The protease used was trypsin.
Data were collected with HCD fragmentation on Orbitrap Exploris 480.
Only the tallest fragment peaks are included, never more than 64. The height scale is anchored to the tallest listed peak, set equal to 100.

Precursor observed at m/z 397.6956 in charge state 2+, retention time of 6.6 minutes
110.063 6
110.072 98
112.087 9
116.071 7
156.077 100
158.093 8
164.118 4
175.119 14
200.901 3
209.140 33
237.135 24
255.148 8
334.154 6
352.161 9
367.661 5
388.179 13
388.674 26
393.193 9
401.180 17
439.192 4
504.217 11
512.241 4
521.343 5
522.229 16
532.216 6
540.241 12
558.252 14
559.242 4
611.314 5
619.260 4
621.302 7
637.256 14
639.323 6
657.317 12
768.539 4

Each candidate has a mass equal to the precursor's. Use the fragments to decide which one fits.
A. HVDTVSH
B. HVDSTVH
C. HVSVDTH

B.

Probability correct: 99%
Ions assigned:
ion	m/z
y1 +H	156.08
y2 +V	255.15
y5 +DST	558.25
y6 +V	657.32
b2 +HV	237.14
b3 +D	352.16
b4 +S	439.19
b5 +T	540.24
b3-18	334.15
b5-18	522.23
b6-18	621.30
a2	209.14
imm H	110.07